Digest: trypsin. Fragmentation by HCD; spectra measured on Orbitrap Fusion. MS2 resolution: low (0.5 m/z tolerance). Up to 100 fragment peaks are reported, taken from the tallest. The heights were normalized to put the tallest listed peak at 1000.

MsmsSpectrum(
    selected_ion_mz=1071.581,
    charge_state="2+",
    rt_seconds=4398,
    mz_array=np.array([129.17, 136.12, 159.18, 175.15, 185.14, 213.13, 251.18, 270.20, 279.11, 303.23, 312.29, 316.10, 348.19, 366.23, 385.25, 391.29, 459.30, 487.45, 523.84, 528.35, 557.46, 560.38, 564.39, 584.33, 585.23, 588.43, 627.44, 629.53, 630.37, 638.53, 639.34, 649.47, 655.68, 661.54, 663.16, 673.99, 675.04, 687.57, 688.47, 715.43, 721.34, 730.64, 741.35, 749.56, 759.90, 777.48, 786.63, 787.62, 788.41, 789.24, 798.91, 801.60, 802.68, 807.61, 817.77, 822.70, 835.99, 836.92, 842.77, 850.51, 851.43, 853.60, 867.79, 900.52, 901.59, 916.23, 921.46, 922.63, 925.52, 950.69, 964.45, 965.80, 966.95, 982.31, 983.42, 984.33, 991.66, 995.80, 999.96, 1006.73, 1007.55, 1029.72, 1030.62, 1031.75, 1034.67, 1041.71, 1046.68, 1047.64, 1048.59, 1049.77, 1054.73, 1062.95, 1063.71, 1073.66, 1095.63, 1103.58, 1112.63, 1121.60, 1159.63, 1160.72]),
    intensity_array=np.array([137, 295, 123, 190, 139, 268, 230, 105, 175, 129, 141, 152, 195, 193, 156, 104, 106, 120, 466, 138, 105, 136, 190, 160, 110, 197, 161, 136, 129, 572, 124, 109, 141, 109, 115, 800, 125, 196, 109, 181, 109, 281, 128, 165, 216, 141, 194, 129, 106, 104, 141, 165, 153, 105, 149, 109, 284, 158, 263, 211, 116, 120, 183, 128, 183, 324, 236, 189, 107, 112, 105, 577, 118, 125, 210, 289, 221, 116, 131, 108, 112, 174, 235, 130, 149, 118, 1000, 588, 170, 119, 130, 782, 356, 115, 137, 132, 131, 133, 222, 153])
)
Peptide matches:
#1 IVVFSVSNHEEDVVTALKR	0.99
Formula: C95H156N26O30
Calculated monoisotopic mass: 2141.1481 Da
Explained intensity: 26%
Cleavages seen: 13 of 18
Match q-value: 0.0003
Fragment matches: y1 175.15 | a2 185.14 | b2 213.13 | y2 303.23 | b3 312.29 | b4 459.30 | y4 487.45 | b5-H2O 528.35 | y5 588.43 | b6-H2O 627.44 | y6 687.57 | y6 iso1 688.47 | y13++ 749.56 | y7 786.63 | y8 901.59 | y16++ 916.23 | y17++ 965.80 | y9 1030.62 | y9 iso1 1031.75 | precursor-H2O++ 1062.95 | b10 1112.63 | y10 1159.63 | y10 iso1 1160.72